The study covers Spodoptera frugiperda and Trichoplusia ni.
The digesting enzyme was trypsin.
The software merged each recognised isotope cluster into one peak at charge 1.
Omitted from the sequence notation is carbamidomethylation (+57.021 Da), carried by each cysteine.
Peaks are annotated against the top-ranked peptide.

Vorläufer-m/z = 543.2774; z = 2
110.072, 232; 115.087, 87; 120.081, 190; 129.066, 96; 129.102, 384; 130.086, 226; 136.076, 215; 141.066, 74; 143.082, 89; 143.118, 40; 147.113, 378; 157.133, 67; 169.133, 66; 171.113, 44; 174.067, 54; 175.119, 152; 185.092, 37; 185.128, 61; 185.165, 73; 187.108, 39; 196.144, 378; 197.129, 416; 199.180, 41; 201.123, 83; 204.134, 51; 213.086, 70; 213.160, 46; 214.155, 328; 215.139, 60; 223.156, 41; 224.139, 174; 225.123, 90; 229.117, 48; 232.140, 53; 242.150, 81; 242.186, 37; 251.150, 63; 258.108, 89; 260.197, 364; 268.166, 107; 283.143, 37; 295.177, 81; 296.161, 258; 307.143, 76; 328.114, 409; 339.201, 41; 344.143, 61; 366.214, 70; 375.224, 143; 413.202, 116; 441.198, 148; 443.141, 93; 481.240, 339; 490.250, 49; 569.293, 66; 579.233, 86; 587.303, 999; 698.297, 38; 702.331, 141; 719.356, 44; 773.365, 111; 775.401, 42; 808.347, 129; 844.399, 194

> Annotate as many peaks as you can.
115.087 -> int AA-CO, 129.102 -> y1-H2O, 130.086 -> y1-NH3, 143.082 -> int AA, 147.113 -> y1, 157.133 -> int LA-CO, 185.092 -> int DP-CO, 185.128 -> int LA, 201.123 -> int DL-CO, 213.086 -> int DP, 214.155 -> a2, 224.139 -> b2-H2O, 225.123 -> b2-NH3, 229.117 -> int DL, 242.150 -> b2, 242.186 -> y2-H2O, 258.108 -> int AAD, 260.197 -> y2, 295.177 -> b3-H2O, 296.161 -> b3-NH3, 328.114 -> int DPD, 344.143 -> int DDL, 366.214 -> b4-H2O, 375.224 -> y3, 441.198 -> int PDDL, 443.141 -> int DPDD, 481.240 -> b5-H2O, 490.250 -> y4, 569.293 -> y5-H2O, 587.303 -> y5, 702.331 -> y6, 773.365 -> y7, 808.347 -> b8-H2O, 844.399 -> y8

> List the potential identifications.
QLAADPDDLK, firm, 99%

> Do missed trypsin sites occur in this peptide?
None.

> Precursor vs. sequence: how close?
The calculated m/z is 543.2773, so the error is +0.2 ppm.